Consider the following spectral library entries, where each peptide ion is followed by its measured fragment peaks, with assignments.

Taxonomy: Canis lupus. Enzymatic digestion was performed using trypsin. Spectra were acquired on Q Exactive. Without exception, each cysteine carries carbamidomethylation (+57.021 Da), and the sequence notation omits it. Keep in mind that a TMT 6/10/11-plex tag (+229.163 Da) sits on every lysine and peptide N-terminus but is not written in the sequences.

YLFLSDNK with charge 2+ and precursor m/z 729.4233
- 101.071/4
- 102.055/3
- 110.071/20
- 120.081/15 <F immonium>
- 133.043/3
- 136.076/14 <Y immonium>
- 157.097/3
- 157.133/3
- 159.091/2
- 173.092/6
- 173.149/6
- 175.119/4
- 175.156/7
- 185.092/5
- 186.153/4
- 188.160/6
- 217.133/6
- 229.167/3
- 230.170/100 <tag ion>
- 245.128/2
- 248.180/35
- 261.159/2 <int LF>
- 266.148/2
- 330.270/2
- 351.167/2
- 365.238/15 <a1>
- 367.197/3
- 376.275/14 <y1>
- 393.233/35 <b1>
- 416.248/5
- 473.338/5
- 478.322/6 <a2>
- 490.318/33 <y2>
- 506.317/24 <b2>
- 544.308/4
- 551.281/2
- 561.347/2
- 605.345/6 <y3>
- 618.378/5
- 625.389/4 <a3>
- 627.260/2
- 653.385/19 <b3>
- 679.363/3
- 692.377/14 <y4>
- 702.398/3
- 720.418/4 <precursor-H2O 2+>
- 720.910/3 <precursor-NH3 2+>
- 766.469/9 <b4>
- 772.428/4
- 805.461/10 <y5>
- 844.414/4
- 853.506/3 <b5>
- 952.529/12 <y6>
- 968.529/11 <b6>
- 1065.614/10 <y7>
- 1082.575/2 <b7>
- 1083.570/3 <b7 M+1>
- 1100.581/3
- 1156.564/3
- 1228.675/4
- 1285.693/2
- 1299.711/4
- 1300.712/10
- 1301.715/16
Confidence: confident